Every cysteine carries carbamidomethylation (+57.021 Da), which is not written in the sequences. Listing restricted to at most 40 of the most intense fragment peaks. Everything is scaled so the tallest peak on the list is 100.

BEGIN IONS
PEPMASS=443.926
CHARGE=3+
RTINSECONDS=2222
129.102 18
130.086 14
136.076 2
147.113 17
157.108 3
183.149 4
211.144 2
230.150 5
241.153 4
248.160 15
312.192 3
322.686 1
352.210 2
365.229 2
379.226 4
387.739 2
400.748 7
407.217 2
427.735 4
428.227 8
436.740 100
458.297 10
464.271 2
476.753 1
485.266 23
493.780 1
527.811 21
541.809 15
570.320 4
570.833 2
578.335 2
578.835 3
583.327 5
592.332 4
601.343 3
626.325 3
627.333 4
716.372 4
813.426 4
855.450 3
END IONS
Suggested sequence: RPARYIDPITK
P(correct): 0.99
Modified residues: none
Chemical formula: C60H100N18O16
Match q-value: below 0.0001
Protein: Vacuolar protein sorting-associated protein 72 homolog (LOC113496967, A0A7E5VV77)
Observed mass: 1328.756 Da
Order not shown by the fragments: R1-R4
Peak annotations: 436.74 (b7²⁺), 485.27 (b8²⁺), 129.10 (y1-H2O), 147.11 (y1), 248.16 (y2), 541.81 (b9²⁺), 130.09 (y1-NH3), 458.30 (y4), 428.23 (b7-NH3²⁺), 230.15 (y2-H2O), 583.33 (b10-H2O²⁺), 592.33 (b10²⁺), 627.33 (b5-NH3), 716.37 (PARYID internal), 183.15 (PI-CO internal), 427.74 (b7-H2O²⁺), 379.23 (b6²⁺), 241.15 (b4²⁺), 855.45 (b7-NH3), 601.34 (PARYI internal), 578.84 (y10-H2O²⁺ 13C), 312.19 (PIT internal), 578.34 (y10-H2O²⁺), 136.08 (imm(Y)), 211.14 (PI internal), 464.27 (b4-NH3), 322.69 (b5²⁺), 476.75 (b8-NH3²⁺)

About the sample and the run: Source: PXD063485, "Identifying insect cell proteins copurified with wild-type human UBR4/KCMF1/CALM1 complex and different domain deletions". The biological material was derived from Trichoplusia ni. Conditions of this sample: strain: High Five cells; material: purified recombinant human UBR4/KCMF1/CALM1 complex with copurified insect proteins; extract: HisTrap affinity and size-exclusion purification. The peptides result from digestion with trypsin. Mass spectrometer: Orbitrap Exploris 480. Fragmentation method: HCD.